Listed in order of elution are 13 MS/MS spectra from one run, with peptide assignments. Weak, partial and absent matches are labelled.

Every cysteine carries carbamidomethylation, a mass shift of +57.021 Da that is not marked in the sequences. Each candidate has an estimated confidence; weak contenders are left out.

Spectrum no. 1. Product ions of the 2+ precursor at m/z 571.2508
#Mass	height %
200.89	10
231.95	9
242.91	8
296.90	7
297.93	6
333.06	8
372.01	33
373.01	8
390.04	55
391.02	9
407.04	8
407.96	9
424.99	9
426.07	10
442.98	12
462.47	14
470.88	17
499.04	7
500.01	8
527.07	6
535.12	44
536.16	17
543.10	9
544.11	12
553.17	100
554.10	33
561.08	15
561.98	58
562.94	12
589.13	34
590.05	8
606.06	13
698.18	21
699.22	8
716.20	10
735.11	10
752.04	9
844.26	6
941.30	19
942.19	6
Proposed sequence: AEN[Ammonia-loss]QYYGTGR (70%)
Ions assigned: 231.95 [y2], 333.06 [y3], 390.04 [y4], 553.17 [y5], 716.20 [y6], 844.26 [y7], 941.30 [y8], 200.89 [b2], 297.93 [b3], 426.07 [b4], 589.13 [b5], 752.04 [b6], 698.18 [y6-18], 407.96 [b4-18], 735.11 [b6-17], 561.08 [a5], 561.98 [p-18^2], 391.02 [y4 M+1], 554.10 [y5 M+1], 590.05 [b5 M+1], 942.19 [y8 M+1]

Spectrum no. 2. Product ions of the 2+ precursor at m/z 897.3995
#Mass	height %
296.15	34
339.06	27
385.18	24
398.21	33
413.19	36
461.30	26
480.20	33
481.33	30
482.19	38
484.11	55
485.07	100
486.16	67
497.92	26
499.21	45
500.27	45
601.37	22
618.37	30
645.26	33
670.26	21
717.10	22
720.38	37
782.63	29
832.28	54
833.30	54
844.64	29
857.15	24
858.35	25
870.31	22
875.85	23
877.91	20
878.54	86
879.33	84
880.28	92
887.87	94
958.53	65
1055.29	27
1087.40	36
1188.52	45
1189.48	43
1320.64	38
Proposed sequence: ETDGAMTETHMQSLNK isolated at M+1 (90%)
Matched intensity: 30% | Residues the ladder does not order: T2-M6, M11-Q12, S13-K16
Ions assigned: 461.30 [y4], 720.38 [y6], 857.15 [y7], 958.53 [y8], 480.20 [y8^2], 1087.40 [y9], 1188.52 [y10], 832.28 [y15^2], 385.18 [b4-18], 1055.29 [b10-18], 887.87 [p-18^2], 1189.48 [y10 M+1]

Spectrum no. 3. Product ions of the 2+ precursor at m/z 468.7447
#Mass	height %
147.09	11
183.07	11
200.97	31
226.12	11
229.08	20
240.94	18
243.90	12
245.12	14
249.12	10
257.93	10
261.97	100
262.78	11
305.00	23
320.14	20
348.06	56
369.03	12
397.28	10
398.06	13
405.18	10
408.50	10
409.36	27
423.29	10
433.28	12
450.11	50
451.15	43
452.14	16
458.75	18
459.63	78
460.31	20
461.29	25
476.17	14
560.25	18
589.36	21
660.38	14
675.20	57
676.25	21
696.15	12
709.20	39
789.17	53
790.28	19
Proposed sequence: LN[Ammonia-loss]HLVDDK (55%)
Ions assigned: 147.09 [y1], 261.97 [y2], 476.17 [y4], 589.36 [y5], 348.06 [b3], 461.29 [b4], 560.25 [b5], 675.20 [b6], 183.07 [a2], 320.14 [a3], 459.63 [p-18^2], 676.25 [b6 M+1]

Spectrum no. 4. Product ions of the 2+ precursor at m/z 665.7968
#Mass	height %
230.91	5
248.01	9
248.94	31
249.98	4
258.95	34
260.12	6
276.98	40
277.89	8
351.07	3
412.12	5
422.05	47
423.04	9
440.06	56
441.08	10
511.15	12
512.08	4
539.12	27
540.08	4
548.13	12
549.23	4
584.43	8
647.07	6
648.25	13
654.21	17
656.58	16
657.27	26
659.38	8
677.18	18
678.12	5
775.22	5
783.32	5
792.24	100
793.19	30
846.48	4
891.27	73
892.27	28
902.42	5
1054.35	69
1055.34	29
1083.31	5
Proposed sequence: [Delta:H(2)C(2)]-YSYVDENGETK (85%)
Matched intensity: 88% | Residues the ladder does not order: Y1-S2, N7-E9, T10-K11
Ions assigned: 248.01 [y2], 548.13 [y5], 677.18 [y6], 792.24 [y7], 891.27 [y8], 1054.35 [y9], 276.98 [b2], 440.06 [b3], 539.12 [b4], 654.21 [b5], 783.32 [b6], 1083.31 [b9], 775.22 [y7-17], 258.95 [b2-18], 422.05 [b3-18], 248.94 [a2], 412.12 [a3], 511.15 [a4], 656.58 [p-18^2], 423.04 [b3-18 M+1], 441.08 [b3 M+1], 540.08 [b4 M+1], 549.23 [y5 M+1], 678.12 [y6 M+1], 793.19 [y7 M+1], 892.27 [y8 M+1], 1055.34 [y9 M+1]

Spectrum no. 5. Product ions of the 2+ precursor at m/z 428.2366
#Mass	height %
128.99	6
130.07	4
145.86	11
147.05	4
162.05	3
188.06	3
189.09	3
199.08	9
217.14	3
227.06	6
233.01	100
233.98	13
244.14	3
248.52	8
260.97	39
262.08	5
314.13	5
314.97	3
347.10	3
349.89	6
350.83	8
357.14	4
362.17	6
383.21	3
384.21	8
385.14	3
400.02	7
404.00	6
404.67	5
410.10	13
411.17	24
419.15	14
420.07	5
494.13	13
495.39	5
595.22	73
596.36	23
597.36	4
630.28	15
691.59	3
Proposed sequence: [Delta:H(2)C(2)]-SFTFVTK (60%)
Ions assigned: 347.10 [y3], 494.13 [y4], 595.22 [y5], 260.97 [b2], 362.17 [b3], 128.99 [y1-18], 233.01 [a2], 419.15 [p-18^2], 596.36 [y5 M+1]

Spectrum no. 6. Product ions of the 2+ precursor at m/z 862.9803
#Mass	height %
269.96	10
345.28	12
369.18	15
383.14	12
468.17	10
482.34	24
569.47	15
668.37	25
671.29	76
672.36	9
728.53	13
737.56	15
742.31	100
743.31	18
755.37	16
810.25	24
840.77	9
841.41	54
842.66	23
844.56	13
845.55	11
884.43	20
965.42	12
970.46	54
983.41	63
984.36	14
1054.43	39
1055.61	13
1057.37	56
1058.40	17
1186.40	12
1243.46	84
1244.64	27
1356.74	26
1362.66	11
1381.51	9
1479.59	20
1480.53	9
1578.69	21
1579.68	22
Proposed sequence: VAVVLGESEVAN[Ammonia-loss]GTAVVK (70%)
Ions assigned: 345.28 [y3], 671.29 [y7], 742.31 [y8], 841.41 [y9], 970.46 [y10], 1057.37 [y11], 1186.40 [y12], 1243.46 [y13], 1356.74 [y14], 728.53 [y15^2], 269.96 [b3], 369.18 [b4], 482.34 [b5], 668.37 [b7], 755.37 [b8], 884.43 [b9], 983.41 [b10], 1054.43 [b11], 1479.59 [b16], 1578.69 [b17], 965.42 [b10-18], 1362.66 [b15-18], 672.36 [y7 M+1], 743.31 [y8 M+1], 984.36 [b10 M+1], 1055.61 [b11 M+1], 1058.40 [y11 M+1], 1244.64 [y13 M+1], 1480.53 [b16 M+1], 1579.68 [b17 M+1]

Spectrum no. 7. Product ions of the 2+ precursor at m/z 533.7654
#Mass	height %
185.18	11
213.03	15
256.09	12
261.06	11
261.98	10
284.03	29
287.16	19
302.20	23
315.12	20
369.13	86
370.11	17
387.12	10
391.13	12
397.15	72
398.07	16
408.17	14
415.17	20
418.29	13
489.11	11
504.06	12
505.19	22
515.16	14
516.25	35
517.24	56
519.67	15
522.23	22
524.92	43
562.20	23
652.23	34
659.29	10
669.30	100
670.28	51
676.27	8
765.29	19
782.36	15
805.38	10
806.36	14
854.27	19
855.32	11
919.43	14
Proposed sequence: no peptide assigned

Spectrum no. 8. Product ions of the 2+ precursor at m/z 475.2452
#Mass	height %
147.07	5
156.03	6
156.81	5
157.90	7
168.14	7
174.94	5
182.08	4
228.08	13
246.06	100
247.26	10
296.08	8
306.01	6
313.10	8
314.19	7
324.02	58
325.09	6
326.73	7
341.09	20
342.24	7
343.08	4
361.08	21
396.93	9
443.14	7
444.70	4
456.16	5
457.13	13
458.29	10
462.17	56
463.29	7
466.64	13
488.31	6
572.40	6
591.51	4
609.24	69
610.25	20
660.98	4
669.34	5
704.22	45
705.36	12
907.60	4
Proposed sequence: [Delta:H(2)C(2)]-QWFTDVK (90%)
Matched intensity: 71% | Residues the ladder does not order: Q1-W2
Ions assigned: 147.07 [y1], 246.06 [y2], 361.08 [y3], 462.17 [y4], 609.24 [y5], 341.09 [b2], 704.22 [b5], 228.08 [y2-18], 324.02 [b2-17], 313.10 [a2], 463.29 [y4 M+1], 610.25 [y5 M+1], 705.36 [b5 M+1]

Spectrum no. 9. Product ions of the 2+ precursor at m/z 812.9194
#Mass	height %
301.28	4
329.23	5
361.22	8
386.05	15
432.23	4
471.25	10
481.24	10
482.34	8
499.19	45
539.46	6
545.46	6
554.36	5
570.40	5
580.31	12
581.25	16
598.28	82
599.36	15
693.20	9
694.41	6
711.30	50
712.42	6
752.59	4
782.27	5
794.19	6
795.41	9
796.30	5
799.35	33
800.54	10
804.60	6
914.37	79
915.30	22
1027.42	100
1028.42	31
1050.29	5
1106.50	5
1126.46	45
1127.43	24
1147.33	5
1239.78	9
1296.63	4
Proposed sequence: [Delta:H(2)C(2)]-SNTGLVIDPYFSGTK (55%)
Ions assigned: 799.35 [y7], 914.37 [y8], 1027.42 [y9], 1126.46 [y10], 1239.78 [y11], 1296.63 [y12], 329.23 [b3], 386.05 [b4], 499.19 [b5], 598.28 [b6], 711.30 [b7], 782.27 [y7-17], 481.24 [b5-18], 580.31 [b6-18], 581.25 [b6-17], 693.20 [b7-18], 471.25 [a5], 570.40 [a6], 599.36 [b6 M+1], 712.42 [b7 M+1], 800.54 [y7 M+1], 915.30 [y8 M+1], 1028.42 [y9 M+1], 1127.43 [y10 M+1]

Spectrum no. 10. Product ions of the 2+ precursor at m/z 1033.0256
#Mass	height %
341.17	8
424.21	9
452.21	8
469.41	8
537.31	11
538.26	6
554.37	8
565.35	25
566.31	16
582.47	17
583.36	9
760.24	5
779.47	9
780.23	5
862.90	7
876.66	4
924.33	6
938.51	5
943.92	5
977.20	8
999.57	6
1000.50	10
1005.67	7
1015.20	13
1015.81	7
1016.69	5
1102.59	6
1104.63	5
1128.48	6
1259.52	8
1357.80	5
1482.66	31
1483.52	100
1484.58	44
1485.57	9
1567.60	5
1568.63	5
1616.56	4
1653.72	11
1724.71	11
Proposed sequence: NIIAGLPGAEEGYTLDQ[Deamidated]FR (30%); or NIIAGLPGAEEGYTLDQFR isolated at M+1 (10%)
Ions assigned, taking the likeliest candidate: 1000.50 [y8], 1483.52 [y13], 1653.72 [y15], 1724.71 [y16], 862.90 [y16^2], 341.17 [b3], 469.41 [b5], 582.47 [b6], 452.21 [b5-17], 1104.63 [b12-18], 1482.66 [b15-17], 554.37 [a6], 779.47 [a9], 565.35 [b6-17 or y9^2], 583.36 [b6 M+1], 1484.58 [y13 M+1]

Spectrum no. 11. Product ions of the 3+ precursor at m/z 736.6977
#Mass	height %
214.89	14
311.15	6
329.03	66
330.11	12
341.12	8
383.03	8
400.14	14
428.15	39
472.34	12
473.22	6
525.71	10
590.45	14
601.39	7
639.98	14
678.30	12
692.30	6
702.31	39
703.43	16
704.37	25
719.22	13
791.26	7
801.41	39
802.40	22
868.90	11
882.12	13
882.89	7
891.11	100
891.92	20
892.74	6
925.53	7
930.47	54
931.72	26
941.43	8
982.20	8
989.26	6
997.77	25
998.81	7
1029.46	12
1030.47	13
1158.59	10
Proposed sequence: DVNVPDIGSDEVEVTEILVK and a potassium ion in place of a proton (+37.956 Da), position not fixed by the fragments (90%)
Ions assigned: 472.34 [y4], 601.39 [y5], 702.31 [y6], 801.41 [y7], 930.47 [y8], 1029.46 [y9], 1158.59 [y10], 891.11 [y16^2], 997.77 [y18^2], 214.89 [b2], 329.03 [b3], 428.15 [b4], 678.30 [b6], 791.26 [b7], 525.71 [b10^2], 590.45 [b11^2], 639.98 [b12^2], 704.37 [b13^2], 868.90 [b16^2], 925.53 [b17^2], 982.20 [b18^2], 341.12 [y3-18], 882.12 [y16-18^2], 311.15 [b3-18], 400.14 [a4], 703.43 [y6 M+1], 802.40 [y7 M+1]

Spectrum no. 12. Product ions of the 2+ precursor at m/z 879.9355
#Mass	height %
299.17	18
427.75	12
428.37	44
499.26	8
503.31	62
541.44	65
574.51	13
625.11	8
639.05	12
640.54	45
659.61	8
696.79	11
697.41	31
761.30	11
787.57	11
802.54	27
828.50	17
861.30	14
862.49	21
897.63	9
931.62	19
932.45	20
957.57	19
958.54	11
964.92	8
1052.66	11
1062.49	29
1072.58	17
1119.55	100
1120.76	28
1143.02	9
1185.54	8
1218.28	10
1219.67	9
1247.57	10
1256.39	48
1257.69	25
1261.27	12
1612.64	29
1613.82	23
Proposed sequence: [Formyl]-AAGAELVGMEDLADQIK (90%)
Matched intensity: 70% | Residues the ladder does not order: A1-A4, D14-I16
Ions assigned: 503.31 [y4], 574.51 [y5], 802.54 [y7], 931.62 [y8], 1062.49 [y9], 1119.55 [y10], 299.17 [b4], 428.37 [b5], 541.44 [b6], 640.54 [b7], 697.41 [b8], 828.50 [b9], 957.57 [b10], 1072.58 [b11], 1185.54 [b12], 1256.39 [b13], 1612.64 [b16], 958.54 [b10 M+1], 1613.82 [b16 M+1]

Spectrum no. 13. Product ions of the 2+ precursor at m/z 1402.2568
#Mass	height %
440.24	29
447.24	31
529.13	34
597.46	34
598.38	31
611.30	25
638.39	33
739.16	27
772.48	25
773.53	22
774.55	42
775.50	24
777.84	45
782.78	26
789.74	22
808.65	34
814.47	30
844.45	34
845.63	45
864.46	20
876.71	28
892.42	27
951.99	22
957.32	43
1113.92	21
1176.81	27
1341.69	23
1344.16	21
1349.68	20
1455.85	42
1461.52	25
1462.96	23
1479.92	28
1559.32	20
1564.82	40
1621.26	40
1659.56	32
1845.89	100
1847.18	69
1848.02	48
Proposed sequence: unassigned

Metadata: The sample was sourced from Escherichia coli. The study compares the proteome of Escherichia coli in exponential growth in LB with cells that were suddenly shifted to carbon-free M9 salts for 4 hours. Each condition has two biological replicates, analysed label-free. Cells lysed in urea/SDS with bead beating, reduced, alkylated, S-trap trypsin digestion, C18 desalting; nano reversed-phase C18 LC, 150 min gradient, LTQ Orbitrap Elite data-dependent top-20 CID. Sample details: material: cells. Proteins were proteolysed with trypsin. The measurements used LTQ Orbitrap Elite as the mass spectrometer and CID for fragmentation. Fragments were measured at unit resolution, so match them within 0.5 m/z.